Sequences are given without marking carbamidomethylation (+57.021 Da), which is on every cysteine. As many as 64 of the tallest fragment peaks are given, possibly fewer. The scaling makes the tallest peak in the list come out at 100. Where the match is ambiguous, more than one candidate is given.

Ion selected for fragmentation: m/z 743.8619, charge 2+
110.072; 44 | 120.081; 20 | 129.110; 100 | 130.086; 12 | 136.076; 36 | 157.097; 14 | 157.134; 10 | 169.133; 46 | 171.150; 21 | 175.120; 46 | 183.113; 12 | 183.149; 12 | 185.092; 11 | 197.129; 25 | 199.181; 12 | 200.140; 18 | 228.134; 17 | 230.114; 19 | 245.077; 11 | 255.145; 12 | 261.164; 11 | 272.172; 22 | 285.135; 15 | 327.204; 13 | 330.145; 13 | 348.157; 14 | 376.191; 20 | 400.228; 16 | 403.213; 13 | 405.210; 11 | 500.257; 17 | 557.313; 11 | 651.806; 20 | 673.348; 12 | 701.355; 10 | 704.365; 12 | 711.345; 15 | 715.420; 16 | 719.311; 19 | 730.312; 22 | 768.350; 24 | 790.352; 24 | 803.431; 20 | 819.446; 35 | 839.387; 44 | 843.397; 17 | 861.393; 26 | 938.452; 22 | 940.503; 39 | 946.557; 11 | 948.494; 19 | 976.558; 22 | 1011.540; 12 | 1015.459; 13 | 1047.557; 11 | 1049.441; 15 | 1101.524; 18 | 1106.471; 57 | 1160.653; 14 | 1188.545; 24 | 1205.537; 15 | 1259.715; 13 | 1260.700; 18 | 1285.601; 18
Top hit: ALPVGGMAAGSGDMPR [confident, 99%]
Theoretical neutral mass: 1485.7068 Da
Matched intensity: 21%
Cleavages seen: 10 of 15
Protein: T-complex protein 11-like protein 1 (TCP11L1, Q9NUJ3)
Neutral mass: 1485.709 Da
Peptide ends: one end was not made by the enzyme
Stretches of unproven order: A1-L2, G6-M7, G10-D13
Peak identities: 157.13 [a2] | 175.12 [y1] | 255.15 [y2-NH3] | 272.17 [y2] | 403.21 [y3] | 651.81 [y14(2+)] | 719.31 [y7] | 790.35 [y8] | 861.39 [y9] | 1049.44 [y11] | 1106.47 [y12] | 1205.54 [y13]

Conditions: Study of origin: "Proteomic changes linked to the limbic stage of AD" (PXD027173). Organism: Homo sapiens. Experimental condition: material: brain tissue, entorhinal cortex; clinical group: Alzheimer's disease (Braak stage III-IV); extract: NAS-d3 chemical acetylation, unenriched peptides (global proteome and acetylome). The proteins underwent trypsin digestion. Run on Q Exactive HF, fragmented with HCD.